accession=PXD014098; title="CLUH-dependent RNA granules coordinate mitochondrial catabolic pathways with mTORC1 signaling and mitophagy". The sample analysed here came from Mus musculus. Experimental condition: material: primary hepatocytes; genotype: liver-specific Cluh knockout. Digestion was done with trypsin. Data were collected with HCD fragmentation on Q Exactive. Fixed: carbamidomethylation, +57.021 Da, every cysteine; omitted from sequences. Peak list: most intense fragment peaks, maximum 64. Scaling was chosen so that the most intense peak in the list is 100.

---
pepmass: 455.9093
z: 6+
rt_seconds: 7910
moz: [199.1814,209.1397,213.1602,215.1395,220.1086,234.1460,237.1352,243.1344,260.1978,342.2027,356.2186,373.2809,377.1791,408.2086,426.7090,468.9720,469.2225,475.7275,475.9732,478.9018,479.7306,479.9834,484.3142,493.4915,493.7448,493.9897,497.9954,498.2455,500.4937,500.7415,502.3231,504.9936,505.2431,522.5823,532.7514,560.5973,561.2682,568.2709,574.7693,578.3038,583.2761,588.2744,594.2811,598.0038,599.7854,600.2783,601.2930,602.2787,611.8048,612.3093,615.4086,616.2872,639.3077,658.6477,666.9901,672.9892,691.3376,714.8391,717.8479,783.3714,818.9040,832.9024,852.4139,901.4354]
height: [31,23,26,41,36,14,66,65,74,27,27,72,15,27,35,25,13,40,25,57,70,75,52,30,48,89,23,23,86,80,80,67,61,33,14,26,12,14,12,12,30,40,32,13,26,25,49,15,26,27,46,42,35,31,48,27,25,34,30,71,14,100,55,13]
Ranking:
  VHAIRCDVRDPDMVHNTVLELIK: 0.99
Modifications: only the fixed ones | Molecular formula: C117H196N36O35S2 | Monoisotopic mass: 2729.4105 Da | Matched intensity: 42% | Protein: 2,4-dienoyl-CoA reductase [(3E)-enoyl-CoA-producing], mitochondrial (Decr1, Q9CQ62) | Residues: 111-133 | Protein's organism: Mus musculus | Neutral mass: 2729.412 Da | Order not shown by the fragments: V1-H2, A3-D7, V8-D10, P11-D12, I22-K23
Labelled peaks: 209.1397: a2, 237.1352: b2, 260.1978: y2, 342.2027: VLE internal, 356.2186: y9³⁺, 373.2809: y3, 408.2086: b10³⁺, 426.7090: b7²⁺, 478.9018: b12³⁺, 484.3142: y4-H2O, 502.3231: y4, 522.5823: b13³⁺, 601.2930: b15³⁺, 611.8048: b10²⁺, 612.3093: b10²⁺ isotope, 615.4086: y5, 639.3077: b16³⁺, 672.9892: b17³⁺, 717.8479: b12²⁺, 783.3714: b13²⁺, 832.9024: b14²⁺, 852.4139: b7, 901.4354: b15²⁺